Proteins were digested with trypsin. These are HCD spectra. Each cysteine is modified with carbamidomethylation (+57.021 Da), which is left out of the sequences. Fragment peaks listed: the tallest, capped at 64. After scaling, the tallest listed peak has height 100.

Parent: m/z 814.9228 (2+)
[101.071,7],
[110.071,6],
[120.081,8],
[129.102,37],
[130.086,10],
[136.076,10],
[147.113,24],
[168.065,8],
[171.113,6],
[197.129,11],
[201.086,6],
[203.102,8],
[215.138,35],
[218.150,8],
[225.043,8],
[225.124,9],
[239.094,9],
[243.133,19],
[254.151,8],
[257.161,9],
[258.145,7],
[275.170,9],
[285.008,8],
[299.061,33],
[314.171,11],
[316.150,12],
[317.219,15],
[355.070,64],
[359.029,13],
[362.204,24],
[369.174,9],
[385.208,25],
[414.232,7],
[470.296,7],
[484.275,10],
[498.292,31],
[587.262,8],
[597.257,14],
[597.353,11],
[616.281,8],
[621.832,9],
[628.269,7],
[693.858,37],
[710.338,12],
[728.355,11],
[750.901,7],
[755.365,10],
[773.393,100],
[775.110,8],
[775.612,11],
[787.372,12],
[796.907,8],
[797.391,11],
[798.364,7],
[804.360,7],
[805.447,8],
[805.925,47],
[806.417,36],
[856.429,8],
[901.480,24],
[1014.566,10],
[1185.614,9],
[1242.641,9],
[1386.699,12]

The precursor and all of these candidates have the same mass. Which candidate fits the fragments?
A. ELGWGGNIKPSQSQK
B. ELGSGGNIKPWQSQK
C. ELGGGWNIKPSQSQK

The answer is B.

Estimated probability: 99%
Explained peaks: 773.393 = y6 | 805.925 = parent-H2O++ | 129.102 = y1-H2O | 693.858 = y13++ | 806.417 = parent-NH3++ | 215.138 = a2 | 901.480 = y7 | 147.113 = y1 | 362.204 = y3 | 243.133 = b2 | 597.257 = b7-H2O | 710.338 = b8-H2O | 1386.699 = y13 | 728.355 = b8 | 1014.566 = y8 | 130.086 = y1-NH3 | 225.124 = b2-H2O | 1242.641 = y11 | 621.832 = y11++ | 369.174 = b4-H2O | 275.170 = y2 | 257.161 = y2-H2O | 1185.614 = y10 | 101.071 = Imm-Q | 258.145 = y2-NH3 | 171.113 = int. LG